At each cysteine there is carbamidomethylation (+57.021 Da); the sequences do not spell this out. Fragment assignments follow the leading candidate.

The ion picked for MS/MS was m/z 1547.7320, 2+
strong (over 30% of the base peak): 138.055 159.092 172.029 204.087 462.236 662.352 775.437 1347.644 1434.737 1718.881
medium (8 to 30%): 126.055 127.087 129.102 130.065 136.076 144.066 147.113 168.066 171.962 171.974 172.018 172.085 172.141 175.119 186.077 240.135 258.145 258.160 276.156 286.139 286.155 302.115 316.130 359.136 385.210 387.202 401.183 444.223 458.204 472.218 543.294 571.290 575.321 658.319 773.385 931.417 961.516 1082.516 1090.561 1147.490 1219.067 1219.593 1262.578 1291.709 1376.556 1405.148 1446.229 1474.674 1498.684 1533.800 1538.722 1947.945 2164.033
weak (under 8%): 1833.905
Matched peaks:
* 662.352 = y5
* 462.236 = y3
* 159.092 = imm. W
* 1434.737 = y11
* 1718.881 = y14
* 775.437 = y6
* 1347.644 = y24²⁺
* 961.516 = y7
* 1219.593 = y9
* 575.321 = y4
* 276.156 = y2
* 543.294 = a5
* 458.204 = b4
* 258.145 = y2-H2O
* 1538.722 = precursor-H2O²⁺
* 129.102 = y1-H2O
* 147.113 = y1
* 1090.561 = y8
* 286.155 = b2
* 359.136 = int. WDG
* 1533.800 = y12
* 1947.945 = y16
* 1376.556 = b13
* 1262.578 = y22²⁺
* 316.130 = int. EW
* 931.417 = b9
* 571.290 = b5
* 258.160 = a2
* 2164.033 = y18
* 1147.490 = b11
* 286.139 = int. DGL
* 401.183 = b3
* 1082.516 = y18²⁺
* 387.202 = int. WIS
* 302.115 = int. WD
* 1405.148 = y25²⁺
* 472.218 = int. WDGL
* 444.223 = y3-H2O
* 1474.674 = b26²⁺
* 658.319 = b6
* 1219.067 = y21²⁺
* 1833.905 = y15
Proposed sequence: VWDGLSSADTDNDGQVSKEEWISLWEK [99%]
Molecular formula: C136H200N34O49; Monoisotopic mass: 3093.4203 Da; Mass error: +9.4 ppm; Bonds covered: 20 of 26; Protein match: EF-hand domain-containing protein (A0A8R1WMR1); Precursor neutral mass: 3093.449 Da

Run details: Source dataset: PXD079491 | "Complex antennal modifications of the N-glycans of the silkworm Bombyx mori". Taxon: Bombyx mori. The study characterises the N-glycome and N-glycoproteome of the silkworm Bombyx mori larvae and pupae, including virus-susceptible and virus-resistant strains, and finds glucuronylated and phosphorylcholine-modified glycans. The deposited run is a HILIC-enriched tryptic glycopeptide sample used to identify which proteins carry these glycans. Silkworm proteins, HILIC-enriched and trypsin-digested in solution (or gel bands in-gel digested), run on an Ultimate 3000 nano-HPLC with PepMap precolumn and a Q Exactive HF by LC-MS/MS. Conditions of this sample: extract: HILIC glycopeptide enrichment, trypsin in-solution digest. Enzymatic digestion was performed using trypsin. Data were collected with HCD fragmentation on Q Exactive HF.